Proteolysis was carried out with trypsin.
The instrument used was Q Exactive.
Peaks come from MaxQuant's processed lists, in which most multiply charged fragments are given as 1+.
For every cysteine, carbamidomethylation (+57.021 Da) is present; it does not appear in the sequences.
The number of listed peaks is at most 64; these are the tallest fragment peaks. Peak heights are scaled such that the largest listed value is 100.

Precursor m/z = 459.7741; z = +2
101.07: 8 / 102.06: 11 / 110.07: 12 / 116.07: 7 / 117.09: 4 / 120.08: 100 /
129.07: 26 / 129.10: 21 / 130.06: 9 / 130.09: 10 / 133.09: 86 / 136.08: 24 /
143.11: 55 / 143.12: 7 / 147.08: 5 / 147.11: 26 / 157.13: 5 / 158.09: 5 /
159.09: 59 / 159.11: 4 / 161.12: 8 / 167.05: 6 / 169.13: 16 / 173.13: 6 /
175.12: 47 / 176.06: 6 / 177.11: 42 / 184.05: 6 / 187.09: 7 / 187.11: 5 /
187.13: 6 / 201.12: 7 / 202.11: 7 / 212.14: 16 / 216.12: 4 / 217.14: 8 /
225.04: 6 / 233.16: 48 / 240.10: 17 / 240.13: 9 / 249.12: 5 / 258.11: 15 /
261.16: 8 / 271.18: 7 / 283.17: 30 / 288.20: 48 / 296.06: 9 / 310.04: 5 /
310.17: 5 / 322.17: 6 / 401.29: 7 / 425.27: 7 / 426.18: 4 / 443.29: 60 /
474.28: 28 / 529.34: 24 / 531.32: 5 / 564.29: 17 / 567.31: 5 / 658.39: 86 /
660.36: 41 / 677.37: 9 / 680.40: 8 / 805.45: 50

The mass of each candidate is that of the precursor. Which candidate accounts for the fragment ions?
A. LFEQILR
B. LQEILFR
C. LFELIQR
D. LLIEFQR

Answer: A

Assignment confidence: 0.99
Peaks accounted for: 101.07 Imm-Q | 102.06 Imm-E | 120.08 Imm-F | 158.09 y1-17 | 175.12 y1 | 233.16 a2 | 261.16 b2 | 271.18 y2-17 | 288.20 y2 | 401.29 y3 | 529.34 y4 | 658.39 y5 | 805.45 y6